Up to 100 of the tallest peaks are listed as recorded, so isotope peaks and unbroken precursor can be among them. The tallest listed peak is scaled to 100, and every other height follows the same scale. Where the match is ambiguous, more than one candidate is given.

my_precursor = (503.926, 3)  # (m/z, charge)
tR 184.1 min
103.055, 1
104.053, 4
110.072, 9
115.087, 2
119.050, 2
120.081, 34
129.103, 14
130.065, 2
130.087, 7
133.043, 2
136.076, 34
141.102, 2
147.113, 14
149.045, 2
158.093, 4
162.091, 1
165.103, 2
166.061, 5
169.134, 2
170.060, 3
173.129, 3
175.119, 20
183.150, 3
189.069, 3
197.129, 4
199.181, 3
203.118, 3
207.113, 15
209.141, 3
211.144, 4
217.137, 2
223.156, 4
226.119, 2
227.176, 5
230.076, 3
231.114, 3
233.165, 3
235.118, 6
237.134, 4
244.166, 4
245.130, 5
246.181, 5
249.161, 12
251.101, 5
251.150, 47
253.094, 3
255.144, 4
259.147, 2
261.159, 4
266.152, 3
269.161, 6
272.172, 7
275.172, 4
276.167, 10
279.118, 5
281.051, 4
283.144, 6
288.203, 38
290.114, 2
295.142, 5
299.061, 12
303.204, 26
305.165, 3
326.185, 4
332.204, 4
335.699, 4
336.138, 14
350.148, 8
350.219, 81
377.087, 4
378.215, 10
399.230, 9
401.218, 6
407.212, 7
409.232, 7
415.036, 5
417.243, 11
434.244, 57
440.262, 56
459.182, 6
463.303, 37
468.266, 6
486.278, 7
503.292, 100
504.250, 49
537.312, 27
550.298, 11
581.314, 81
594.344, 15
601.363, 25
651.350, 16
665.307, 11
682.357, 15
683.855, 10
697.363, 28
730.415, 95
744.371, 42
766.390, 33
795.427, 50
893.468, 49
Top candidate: LHVLMGDYFMGVK
How sure: 99%
Alternative assignments: none found
PTMs: none; Monoisotopic mass: 1508.7520 Da; Cleavages seen: 11 of 12; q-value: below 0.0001; Protein's organism: Toxoplasma gondii; Measured neutral mass: 1508.756 Da
Fragment assignments:
350.219	b3
581.314	y5
434.244	y4
251.150	b2
744.371	y6
463.303	b4
120.081	imm. F
136.076	imm. Y
766.390	b7
303.204	y3
594.344	b5
147.113	y1
129.103	y1-H2O
336.138	int(FMG)
110.072	imm. H
130.087	y1-NH3
246.181	y2
245.130	int(LM)
279.118	int(FM)
223.156	a2
332.204	b3-H2O
237.134	int(HV)
326.185	b6 2+
104.053	imm. M
189.069	int(MG)
209.141	int(HV-CO)
217.137	int(LM-CO)

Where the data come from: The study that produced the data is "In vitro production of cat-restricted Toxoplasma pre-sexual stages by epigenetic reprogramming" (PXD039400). The study covers Homo sapiens and Toxoplasma gondii RH. The study tests whether the transcription factors AP2XII-1 and AP2XI-2 repress merozoite genes in Toxoplasma tachyzoites. Human fibroblasts were infected with an RH strain in which both factors carry auxin-inducible degrons. The cells were treated with indole-3-acetic acid for 24, 32 or 48 h or mock-treated, and whole-proteome changes were measured in three biological replicates per condition. The digesting enzyme was trypsin. MS instrument: Q Exactive HF.